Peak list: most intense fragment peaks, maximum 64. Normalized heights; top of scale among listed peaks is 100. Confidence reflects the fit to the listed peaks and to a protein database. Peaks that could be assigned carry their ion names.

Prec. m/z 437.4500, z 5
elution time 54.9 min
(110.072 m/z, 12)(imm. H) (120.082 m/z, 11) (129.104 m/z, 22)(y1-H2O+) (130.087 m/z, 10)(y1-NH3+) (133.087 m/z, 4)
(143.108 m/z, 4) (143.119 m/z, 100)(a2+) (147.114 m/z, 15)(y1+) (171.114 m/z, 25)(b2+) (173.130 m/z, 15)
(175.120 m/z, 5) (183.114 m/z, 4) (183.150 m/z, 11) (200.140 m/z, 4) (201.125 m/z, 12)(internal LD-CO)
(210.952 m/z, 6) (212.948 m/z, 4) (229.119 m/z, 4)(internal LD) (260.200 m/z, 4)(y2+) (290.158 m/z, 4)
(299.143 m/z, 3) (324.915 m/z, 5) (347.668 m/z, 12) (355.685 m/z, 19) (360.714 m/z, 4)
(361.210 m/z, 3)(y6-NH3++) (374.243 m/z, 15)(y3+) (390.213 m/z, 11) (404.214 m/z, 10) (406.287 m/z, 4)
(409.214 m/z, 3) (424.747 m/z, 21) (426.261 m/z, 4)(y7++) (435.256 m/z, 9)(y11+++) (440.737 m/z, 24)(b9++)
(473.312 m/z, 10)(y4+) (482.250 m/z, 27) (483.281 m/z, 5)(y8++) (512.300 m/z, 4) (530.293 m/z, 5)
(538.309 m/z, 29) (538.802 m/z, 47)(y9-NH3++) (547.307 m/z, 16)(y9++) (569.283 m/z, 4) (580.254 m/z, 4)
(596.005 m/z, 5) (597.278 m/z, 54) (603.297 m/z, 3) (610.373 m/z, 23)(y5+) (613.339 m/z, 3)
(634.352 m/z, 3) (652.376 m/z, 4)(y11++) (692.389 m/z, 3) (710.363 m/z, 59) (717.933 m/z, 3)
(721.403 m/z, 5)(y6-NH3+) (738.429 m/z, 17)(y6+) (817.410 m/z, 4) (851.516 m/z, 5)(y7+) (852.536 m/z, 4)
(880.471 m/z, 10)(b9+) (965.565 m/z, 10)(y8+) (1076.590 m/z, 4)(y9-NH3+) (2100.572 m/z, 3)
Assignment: GILDGRPGNPLQNLQHVNLK - confident, 99%
PTMs: none
Calculated monoisotopic mass: 2182.1971 Da
Error: +7.6 ppm
Backbone bonds with an ion: 11 of 19
Taxon: Homo sapiens
Residues whose order the peaks leave open: G1-I2, L3-N9, P10-L11

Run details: The sample was obtained from Homo sapiens. Fragmentation mode: HCD.